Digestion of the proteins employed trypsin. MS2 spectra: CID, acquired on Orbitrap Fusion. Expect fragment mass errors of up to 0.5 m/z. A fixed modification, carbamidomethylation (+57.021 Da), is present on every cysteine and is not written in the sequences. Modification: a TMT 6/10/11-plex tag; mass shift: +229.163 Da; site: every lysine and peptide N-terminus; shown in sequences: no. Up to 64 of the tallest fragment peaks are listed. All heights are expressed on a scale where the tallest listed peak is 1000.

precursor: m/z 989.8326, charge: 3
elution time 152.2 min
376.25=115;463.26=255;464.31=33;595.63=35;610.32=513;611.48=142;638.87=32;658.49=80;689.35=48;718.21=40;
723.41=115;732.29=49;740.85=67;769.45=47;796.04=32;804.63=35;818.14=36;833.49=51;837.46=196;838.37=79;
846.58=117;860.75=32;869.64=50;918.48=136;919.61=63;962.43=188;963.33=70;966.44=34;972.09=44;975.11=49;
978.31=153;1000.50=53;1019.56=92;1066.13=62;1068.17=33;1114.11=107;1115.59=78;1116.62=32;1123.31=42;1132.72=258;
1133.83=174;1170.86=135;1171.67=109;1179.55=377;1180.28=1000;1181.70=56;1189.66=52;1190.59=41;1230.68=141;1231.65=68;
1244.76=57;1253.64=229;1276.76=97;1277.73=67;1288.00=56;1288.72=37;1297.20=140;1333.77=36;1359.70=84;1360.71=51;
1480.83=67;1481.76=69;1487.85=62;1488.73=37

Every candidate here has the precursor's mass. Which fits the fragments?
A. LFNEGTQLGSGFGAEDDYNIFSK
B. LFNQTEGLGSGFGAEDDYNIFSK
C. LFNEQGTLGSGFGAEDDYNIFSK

B, peptide LFNQTEGLGSGFGAEDDYNIFSK. How many b and y ions match? 20 for A, 24 for B and 20 for C.

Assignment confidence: 99%
Ion assignments:
- 610.32: y3
- 1179.55: b20(2+)
- 1132.72: b8
- 463.26: y2
- 837.46: y5
- 962.43: b6
- 1133.83: b8 13C
- 611.48: y3 13C
- 1230.68: y8
- 918.48: y15(2+)
- 1170.86: b20-H2O(2+)
- 846.58: y13(2+)
- 376.25: y1
- 723.41: y4
- 1114.11: b19-H2O(2+)
- 1276.76: b10
- 1019.56: b7
- 1359.70: y9
- 658.49: b11-H2O(2+)
- 838.37: y5 13C
- 963.33: b6 13C
- 1481.76: b12 13C
- 1231.65: y8 13C
- 740.85: b12(2+)
- 1480.83: b12
- 1277.73: b10 13C
- 1487.85: y11
- 1066.13: b18(2+)
- 1000.50: y6
- 1189.66: b9
- 1360.71: y9 13C
- 833.49: b5
- 869.64: b15(2+)
- 975.11: y16(2+)
- 769.45: b13(2+)
- 1190.59: b9 13C
- 1488.73: y11 13C
- 818.14: y12(2+)
- 1333.77: b11
- 1068.17: y18(2+)
- 464.31: y2 13C
- 796.04: b14-H2O(2+)